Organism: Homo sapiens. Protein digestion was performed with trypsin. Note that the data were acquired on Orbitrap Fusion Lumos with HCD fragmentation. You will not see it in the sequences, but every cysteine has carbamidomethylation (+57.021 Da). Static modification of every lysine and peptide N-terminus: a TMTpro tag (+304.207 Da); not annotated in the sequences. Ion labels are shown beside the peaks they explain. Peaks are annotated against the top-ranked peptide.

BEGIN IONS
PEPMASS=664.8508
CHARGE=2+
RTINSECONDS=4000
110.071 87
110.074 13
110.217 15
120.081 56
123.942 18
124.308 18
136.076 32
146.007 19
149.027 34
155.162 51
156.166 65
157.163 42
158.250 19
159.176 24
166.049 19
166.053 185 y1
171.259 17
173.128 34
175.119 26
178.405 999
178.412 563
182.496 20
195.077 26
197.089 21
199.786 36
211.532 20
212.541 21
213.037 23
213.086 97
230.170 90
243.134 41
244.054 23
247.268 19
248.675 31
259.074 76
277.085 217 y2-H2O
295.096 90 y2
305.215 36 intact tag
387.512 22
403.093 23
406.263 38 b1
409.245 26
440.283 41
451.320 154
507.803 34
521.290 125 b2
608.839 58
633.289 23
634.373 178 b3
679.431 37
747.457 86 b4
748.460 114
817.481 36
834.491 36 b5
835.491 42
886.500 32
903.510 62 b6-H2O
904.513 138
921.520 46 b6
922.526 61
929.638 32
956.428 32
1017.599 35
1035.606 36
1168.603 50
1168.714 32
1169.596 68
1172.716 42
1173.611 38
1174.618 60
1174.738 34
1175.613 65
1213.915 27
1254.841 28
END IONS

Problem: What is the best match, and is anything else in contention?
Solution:
  TDLLSSLEM[Oxidation] (very high)

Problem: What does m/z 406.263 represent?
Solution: m/z 406.263, ion b1, the first residue (T), charge 1+.

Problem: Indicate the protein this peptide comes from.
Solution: Kinesin-like protein KIF11 (KIF11, P52732), residues 630 to 638.

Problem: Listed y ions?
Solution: y1 and y2.

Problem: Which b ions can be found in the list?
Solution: b1, b2, b3, b4, b5 and b6.